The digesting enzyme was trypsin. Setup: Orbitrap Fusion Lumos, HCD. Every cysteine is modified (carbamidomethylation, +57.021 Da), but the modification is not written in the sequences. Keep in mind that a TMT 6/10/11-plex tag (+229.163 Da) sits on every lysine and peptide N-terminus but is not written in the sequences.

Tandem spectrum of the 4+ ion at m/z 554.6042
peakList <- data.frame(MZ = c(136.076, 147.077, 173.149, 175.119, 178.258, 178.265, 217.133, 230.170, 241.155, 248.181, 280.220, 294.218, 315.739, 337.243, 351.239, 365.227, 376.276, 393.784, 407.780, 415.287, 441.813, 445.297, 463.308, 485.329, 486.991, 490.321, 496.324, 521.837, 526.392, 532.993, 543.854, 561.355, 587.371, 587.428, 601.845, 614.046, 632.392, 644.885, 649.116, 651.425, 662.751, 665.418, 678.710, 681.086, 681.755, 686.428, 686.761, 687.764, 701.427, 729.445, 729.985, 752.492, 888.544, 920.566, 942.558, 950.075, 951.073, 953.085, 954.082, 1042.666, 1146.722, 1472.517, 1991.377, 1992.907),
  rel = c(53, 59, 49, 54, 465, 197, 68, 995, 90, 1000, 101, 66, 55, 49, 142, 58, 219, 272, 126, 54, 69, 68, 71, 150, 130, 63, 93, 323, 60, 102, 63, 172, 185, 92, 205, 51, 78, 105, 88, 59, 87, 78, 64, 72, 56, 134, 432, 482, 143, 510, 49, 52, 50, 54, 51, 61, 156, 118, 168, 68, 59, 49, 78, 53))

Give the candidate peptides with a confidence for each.
1. KNILDSKPAANK 99%

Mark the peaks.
[(376.276, "y1+"), (490.321, "y2+"), (561.355, "y3+"), (632.392, "y4+"), (729.445, "y5+"), (365.227, "y5++"), (543.854, "y6++"), (587.371, "y7++"), (644.885, "y8++"), (701.427, "y9++"), (587.428, "b1+"), (294.218, "b1++"), (351.239, "b2++"), (407.780, "b3++"), (1042.666, "b5+"), (521.837, "b5++"), (496.324, "b7+++"), (920.566, "b11++"), (614.046, "b11+++"), (230.170, "cleaved tag")]

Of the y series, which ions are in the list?
y1, y2, y3, y4, y5, y6, y7, y8 and y9.

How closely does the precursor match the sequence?
Error +0.3 ppm vs. calculated m/z 554.6041.

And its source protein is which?
Coronin (Coro1c, G3HI96), residues 407 to 418 (not unique: other genes encoding it, 1).